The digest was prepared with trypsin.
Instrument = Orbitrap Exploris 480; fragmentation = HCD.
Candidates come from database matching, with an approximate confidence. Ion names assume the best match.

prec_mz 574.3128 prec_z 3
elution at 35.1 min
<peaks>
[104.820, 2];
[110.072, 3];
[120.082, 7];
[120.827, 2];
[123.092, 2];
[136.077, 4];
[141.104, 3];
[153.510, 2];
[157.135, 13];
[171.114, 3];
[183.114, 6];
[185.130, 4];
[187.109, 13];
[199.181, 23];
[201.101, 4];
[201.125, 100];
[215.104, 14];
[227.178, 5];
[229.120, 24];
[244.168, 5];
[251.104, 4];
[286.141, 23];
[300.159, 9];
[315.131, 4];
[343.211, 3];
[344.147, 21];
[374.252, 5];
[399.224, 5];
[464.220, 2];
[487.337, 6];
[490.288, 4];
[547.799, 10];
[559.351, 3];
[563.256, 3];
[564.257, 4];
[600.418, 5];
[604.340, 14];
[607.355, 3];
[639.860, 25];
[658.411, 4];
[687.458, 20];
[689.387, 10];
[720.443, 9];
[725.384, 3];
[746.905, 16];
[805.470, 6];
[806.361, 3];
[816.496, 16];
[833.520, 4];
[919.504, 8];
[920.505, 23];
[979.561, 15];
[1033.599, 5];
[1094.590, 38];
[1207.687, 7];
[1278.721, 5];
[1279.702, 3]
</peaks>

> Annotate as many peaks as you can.
- y3 +ARK, 374.252
- y4 +I, 487.337
- y5 +L, 600.418
- y6 +S, 687.458
- y7 +E, 816.496
- y8 +Y, 979.561
- y8++, 490.288
- y9 +D, 1094.590
- y9++, 547.799
- y10 +I, 1207.687
- y10++, 604.340
- y11 +A, 1278.721
- y11++, 639.860
- y12++ +V, 689.387
- y13++ +D, 746.905
- b2 +DL, 229.120
- b3 +D, 344.147
- a2, 201.125
- internal-AI-CO, 157.135
- internal-VA, 171.114
- internal-AI, 185.130
- internal-DV-CO, 187.109
- internal-LI-CO, 199.181
- internal-DV, 215.104
- internal-LI, 227.178
- internal-DVA, 286.141
- internal-AID, 300.159
- internal-LDVA, 399.224
- imm. Y, 136.077

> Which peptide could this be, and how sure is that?
DLDVAIDYESLIARK
Assignment confidence: firm

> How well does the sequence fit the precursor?
The expected m/z is 574.3087, making the error +7.1 ppm.